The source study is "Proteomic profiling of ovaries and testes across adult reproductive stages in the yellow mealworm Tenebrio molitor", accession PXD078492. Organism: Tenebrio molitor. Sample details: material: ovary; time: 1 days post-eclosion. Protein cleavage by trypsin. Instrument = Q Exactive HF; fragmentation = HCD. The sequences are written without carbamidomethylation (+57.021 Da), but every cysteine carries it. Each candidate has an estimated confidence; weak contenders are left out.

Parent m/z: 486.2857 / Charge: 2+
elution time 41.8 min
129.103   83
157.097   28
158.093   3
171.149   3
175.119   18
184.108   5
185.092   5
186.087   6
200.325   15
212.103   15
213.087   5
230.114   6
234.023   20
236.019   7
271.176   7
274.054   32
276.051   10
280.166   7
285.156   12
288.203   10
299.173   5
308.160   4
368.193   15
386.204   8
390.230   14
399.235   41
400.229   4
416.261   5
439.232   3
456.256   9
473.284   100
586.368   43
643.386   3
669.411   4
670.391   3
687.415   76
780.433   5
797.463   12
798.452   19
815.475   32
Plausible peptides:
  GVQTIGQLR: very strong
PTMs: none; Molecular formula: C41H74N14O13; Monoisotopic mass: 970.5560 Da; Mass error: +0.9 ppm; Explained intensity: 79%; From protein: 56 kDa early-staged encapsulation-inducing protein (enp-2, Q9Y1W6); Residues the ladder does not order: G1-V2
Identified fragments: y1 (175.119); y2 (288.203); y3 (416.261); y4 (473.284); y5 (586.368); y6 (687.415); y7 (815.475); b2 (157.097); b3 (285.156); b4 (386.204); y1-NH3 (158.093); y2-NH3 (271.176); y3-NH3 (399.235); y4-NH3 (456.256); y6-H2O (669.411); y6-NH3 (670.391); y7-NH3 (798.452); b4-H2O (368.193); b8-NH3 (780.433); a2 (129.103); int GQ (186.087); int QT-H2O (212.103); int QT (230.114); int IGQ (299.173)